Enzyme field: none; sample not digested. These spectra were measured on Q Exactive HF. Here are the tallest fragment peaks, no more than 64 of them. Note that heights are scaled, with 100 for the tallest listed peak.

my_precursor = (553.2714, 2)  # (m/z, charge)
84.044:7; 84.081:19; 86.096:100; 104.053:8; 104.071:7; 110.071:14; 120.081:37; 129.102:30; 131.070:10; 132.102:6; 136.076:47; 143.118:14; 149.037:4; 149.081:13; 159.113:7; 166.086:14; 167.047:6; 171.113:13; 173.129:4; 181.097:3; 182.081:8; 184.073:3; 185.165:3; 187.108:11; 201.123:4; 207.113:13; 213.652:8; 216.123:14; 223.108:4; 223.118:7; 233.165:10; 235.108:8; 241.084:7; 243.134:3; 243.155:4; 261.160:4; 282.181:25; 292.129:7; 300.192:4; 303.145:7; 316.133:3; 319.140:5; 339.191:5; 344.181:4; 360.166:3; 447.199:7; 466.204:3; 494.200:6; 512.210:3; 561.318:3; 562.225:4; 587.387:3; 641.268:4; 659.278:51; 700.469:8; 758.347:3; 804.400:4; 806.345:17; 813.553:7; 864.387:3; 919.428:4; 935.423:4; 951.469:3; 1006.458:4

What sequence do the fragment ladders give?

Precursor m/z 553.2714, charge 2+, neutral mass 1104.528 Da.

y series | from C-terminus | start H2O + H+ (19.018):
y1 166.086: +147.068 = F
y2 303.145: +137.059 = H
y3 360.166: +57.021 = G
y4 447.199: +87.033 = S
y5 562.225: +115.026 = D
y6 659.278: +97.053 = P
y7 806.345: +147.067 = F
y8 919.428: +113.083 = L/I
y9 1006.458: +87.030 = S
From the last y ion to the intact peptide (MH+): 99.08 = V

b series, N-terminal end first, starting from the mass of a proton (1.007):
b2 187.108: +186.101 = possibly S + V (order not shown)
b3 300.192: +113.084 = L/I

Matched to VSIFPDSGHF, 1104.524 Da calc. Caveat: nothing in these steps tells L from I.

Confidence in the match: secure
Peak identities:
m/z 86.096: Imm-L/I
m/z 110.071: Imm-H
m/z 120.081: Imm-F
m/z 159.113: a2
m/z 166.086: y1
m/z 173.129: internal-SI-CO
m/z 187.108: b2
m/z 201.123: internal-SI
m/z 233.165: internal-IF-CO
m/z 261.160: internal-IF
m/z 282.181: b3-H2O
m/z 300.192: b3
m/z 303.145: y2
m/z 360.166: y3
m/z 447.199: y4
m/z 494.200: internal-PDSGH
m/z 562.225: y5
m/z 641.268: y6-H2O
m/z 659.278: y6
m/z 806.345: y7
m/z 919.428: y8
m/z 1006.458: y9